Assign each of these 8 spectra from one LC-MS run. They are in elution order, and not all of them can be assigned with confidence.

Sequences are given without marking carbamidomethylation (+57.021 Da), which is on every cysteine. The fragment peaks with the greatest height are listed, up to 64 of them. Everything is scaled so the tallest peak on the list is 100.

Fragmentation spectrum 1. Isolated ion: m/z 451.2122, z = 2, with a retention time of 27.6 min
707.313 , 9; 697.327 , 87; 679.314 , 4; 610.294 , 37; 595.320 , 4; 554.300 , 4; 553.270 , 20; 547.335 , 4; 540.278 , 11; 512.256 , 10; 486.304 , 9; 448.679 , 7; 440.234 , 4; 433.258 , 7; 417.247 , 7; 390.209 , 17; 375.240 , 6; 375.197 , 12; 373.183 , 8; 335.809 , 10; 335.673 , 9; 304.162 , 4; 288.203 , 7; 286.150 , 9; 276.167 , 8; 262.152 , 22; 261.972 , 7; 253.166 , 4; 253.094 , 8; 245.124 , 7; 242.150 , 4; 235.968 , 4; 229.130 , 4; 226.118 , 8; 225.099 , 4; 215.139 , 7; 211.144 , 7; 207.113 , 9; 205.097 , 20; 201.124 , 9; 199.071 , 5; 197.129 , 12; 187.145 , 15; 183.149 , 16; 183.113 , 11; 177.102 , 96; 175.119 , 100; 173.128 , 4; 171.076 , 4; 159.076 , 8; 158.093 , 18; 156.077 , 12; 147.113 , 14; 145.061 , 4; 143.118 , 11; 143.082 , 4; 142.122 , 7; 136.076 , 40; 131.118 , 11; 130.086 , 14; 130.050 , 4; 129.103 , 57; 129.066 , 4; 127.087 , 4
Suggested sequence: GFSGYNTR
Confidence: 95%
Formula: C39H56N12O13; Monoisotopic mass: 900.4090 Da; Bond coverage: 6 of 7; From protein: Isoamyl acetate-hydrolyzing esterase 1 homolog (IAH1, Q2TAA2); Protein's organism: Homo sapiens; Observed mass: 900.410 Da
Peak labels:
ion	m/z
imm. Y	136.076
int SG	145.061
y1-NH3	158.093
y1	175.119
a2	177.102
b2	205.097
y2	276.167
y3-NH3	373.183
y3	390.209
y4	553.270
y5	610.294
y6-H2O	679.314
y6	697.327

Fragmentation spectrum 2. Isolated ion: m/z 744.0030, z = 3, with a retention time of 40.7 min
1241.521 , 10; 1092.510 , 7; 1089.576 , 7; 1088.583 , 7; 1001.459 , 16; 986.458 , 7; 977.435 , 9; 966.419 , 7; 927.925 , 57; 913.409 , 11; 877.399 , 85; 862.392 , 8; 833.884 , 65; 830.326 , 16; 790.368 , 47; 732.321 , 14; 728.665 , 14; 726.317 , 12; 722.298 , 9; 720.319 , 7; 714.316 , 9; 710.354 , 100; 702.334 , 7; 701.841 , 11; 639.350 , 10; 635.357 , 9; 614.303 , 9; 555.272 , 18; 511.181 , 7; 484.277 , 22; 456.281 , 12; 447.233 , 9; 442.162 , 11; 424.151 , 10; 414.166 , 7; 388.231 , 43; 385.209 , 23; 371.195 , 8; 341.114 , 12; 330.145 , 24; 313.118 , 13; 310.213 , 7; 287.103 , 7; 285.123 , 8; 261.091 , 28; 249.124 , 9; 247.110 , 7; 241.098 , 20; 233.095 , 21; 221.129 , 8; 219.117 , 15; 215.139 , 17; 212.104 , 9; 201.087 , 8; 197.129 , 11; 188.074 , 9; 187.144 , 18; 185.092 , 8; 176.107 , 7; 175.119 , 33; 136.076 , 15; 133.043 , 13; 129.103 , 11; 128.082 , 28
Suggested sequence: none found
Observed mass: 2228.987 Da

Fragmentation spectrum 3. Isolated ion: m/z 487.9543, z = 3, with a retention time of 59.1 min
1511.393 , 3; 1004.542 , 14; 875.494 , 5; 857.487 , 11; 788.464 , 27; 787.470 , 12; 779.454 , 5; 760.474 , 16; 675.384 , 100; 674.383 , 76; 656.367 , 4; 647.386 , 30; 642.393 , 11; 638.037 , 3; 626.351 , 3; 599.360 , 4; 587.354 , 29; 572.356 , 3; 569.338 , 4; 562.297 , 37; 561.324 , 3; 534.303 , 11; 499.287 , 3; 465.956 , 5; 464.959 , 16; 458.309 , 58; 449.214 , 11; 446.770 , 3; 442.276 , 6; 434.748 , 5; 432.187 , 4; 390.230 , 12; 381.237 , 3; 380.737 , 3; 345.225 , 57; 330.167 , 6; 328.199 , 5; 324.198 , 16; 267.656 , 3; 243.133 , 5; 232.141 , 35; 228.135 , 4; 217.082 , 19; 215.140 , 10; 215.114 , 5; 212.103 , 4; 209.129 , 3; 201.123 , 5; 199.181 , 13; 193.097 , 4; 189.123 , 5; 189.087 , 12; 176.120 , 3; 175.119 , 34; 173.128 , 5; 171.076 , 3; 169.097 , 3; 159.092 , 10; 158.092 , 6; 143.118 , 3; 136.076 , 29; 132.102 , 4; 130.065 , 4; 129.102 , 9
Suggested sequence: YRELLLSELLGR
Confidence: 99%
Formula: C66H112N18O19; Monoisotopic mass: 1460.8351 Da; Bond coverage: 9 of 11; From protein: Winged helix repair factor 1 (WHR1, P49842); Protein's organism: Homo sapiens; Observed mass: 1460.841 Da
Peak labels:
ion	m/z
imm. Y	136.076
y1-NH3	158.092
int LS-CO	173.128
y1	175.119
int SE-CO	189.087
int LS	201.123
y2-NH3	215.114
int EL-CO	215.140
int SE	217.082
y2	232.141
int EL	243.133
y3-NH3	328.199
int LSE	330.167
y3	345.225
b3-NH3	432.187
b3	449.214
y4	458.309
a4	534.303
b4	562.297
y5-H2O	569.338
y5	587.354
a5	647.386
y6-H2O	656.367
y6	674.383
b5	675.384
a6	760.474
y7	787.470
b6	788.464
b7-H2O	857.487
b7	875.494
b8	1004.542

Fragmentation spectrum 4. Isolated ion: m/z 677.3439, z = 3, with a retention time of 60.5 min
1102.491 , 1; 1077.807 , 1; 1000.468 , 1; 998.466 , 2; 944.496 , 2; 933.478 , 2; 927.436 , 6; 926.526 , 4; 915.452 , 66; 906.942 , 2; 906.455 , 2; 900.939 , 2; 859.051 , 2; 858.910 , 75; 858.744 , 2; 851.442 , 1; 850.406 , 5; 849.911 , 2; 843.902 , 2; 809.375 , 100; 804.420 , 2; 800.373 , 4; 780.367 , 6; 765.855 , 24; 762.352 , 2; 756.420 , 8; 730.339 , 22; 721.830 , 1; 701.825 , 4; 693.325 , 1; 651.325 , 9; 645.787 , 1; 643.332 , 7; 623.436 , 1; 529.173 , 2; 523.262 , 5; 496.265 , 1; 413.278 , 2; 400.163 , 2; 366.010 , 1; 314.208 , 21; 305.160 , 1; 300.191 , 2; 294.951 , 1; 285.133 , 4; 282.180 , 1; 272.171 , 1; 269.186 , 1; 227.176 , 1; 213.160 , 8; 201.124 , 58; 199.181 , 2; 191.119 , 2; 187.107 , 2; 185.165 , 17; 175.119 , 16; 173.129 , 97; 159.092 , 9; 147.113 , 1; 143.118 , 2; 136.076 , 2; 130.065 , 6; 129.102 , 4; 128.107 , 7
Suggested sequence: unknown
Observed mass: 2029.010 Da

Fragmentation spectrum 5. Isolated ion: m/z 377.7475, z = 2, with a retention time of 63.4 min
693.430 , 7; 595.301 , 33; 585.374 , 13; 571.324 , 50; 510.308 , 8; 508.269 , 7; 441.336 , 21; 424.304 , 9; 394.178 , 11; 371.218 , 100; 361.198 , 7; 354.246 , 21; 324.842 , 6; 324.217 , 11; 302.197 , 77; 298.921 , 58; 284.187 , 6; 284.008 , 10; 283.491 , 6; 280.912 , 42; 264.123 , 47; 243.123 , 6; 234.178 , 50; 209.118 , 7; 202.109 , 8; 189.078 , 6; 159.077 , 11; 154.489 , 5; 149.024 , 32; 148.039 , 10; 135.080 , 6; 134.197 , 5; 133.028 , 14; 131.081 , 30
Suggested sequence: unassigned
Observed mass: 753.480 Da

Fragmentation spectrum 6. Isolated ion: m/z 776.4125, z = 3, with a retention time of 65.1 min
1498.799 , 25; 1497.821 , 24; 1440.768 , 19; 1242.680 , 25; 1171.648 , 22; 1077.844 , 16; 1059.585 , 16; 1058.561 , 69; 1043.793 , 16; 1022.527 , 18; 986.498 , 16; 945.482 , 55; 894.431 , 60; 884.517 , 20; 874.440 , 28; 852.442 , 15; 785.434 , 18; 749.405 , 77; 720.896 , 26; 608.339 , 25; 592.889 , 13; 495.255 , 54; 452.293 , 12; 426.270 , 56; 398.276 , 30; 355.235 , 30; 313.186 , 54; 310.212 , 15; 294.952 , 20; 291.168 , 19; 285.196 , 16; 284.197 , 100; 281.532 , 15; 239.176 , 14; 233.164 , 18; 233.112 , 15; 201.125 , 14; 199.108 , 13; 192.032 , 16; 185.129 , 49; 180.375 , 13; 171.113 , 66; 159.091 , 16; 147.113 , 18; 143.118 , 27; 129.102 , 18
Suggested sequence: unidentified
Observed mass: 2326.216 Da

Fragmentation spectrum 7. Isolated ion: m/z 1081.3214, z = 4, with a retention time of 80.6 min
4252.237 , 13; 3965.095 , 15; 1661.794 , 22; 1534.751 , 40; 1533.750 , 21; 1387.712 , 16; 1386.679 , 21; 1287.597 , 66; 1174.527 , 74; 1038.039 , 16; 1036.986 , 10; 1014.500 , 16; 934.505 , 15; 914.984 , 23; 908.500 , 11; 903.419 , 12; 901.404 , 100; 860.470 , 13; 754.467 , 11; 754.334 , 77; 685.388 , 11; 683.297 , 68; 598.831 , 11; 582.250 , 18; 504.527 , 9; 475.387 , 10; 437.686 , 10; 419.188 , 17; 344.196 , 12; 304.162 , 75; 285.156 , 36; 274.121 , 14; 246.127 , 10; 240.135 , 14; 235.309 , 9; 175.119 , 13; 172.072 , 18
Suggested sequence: GNLALNTLHPAVSVGQATTVEIFLTLQFVLCIFATYDER
Confidence: 90%
Formula: C197H309N49O58S; Monoisotopic mass: 4321.2457 Da; Bond coverage: 16 of 38; From protein: Lens fiber major intrinsic protein (MIP, P30301); Protein's organism: Homo sapiens; Observed mass: 4321.256 Da
Peak labels:
ion	m/z
b2	172.072
y1	175.119
int LC-CO	246.127
int LC	274.121
b3	285.156
y2	304.162
y3	419.188
y4	582.250
y5	683.297
b14-H2O++	685.388
y6	754.334
y7	901.404
b19-NH3++	914.984
b9	934.505
y8	1014.500
y9	1174.527
y10	1287.597
y11	1386.679
y12	1533.750
y13	1661.794

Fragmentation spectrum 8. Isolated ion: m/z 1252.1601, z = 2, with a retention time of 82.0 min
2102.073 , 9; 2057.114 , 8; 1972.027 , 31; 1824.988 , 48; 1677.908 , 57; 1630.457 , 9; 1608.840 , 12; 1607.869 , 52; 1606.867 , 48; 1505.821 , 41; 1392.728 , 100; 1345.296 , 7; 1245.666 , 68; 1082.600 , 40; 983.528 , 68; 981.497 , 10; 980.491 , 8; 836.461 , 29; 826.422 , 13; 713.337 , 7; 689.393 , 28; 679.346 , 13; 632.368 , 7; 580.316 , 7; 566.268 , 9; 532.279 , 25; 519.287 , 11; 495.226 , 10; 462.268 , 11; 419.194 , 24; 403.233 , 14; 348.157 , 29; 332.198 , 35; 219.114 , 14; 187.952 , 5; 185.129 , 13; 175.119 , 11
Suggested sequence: AIFAEFFATLFYVFFGLGSSLR
Confidence: 99%
Formula: C126H175N25O29; Monoisotopic mass: 2502.2988 Da; Bond coverage: 18 of 21; From protein: Lens fiber major intrinsic protein (MIP, P30301); Protein's organism: Homo sapiens; Observed mass: 2502.306 Da
Peak labels:
ion	m/z
y1	175.119
b2	185.129
int FA	219.114
b3	332.198
int FAE	348.157
b4	403.233
y4	462.268
int FAEF	495.226
y5	519.287
b5	532.279
y6	632.368
b6	679.346
y7	689.393
b7	826.422
y8	836.461
b9-H2O	980.491
b9-H2O 13C	981.497
y9	983.528
y10	1082.600
y11	1245.666
y12	1392.728
y13	1505.821
y14	1606.867
y14 13C	1607.869
y15	1677.908
y16	1824.988
y17	1972.027

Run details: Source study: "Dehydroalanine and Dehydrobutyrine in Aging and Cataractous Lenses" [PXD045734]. Taxonomy: Homo sapiens. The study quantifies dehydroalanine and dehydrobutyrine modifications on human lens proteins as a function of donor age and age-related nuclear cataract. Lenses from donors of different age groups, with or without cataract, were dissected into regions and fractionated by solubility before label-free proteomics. The sample: material: lens fiber cells; extract: urea-insoluble fraction; lens region: cortex. Digestion was done with trypsin. Data were collected with HCD fragmentation on Q Exactive.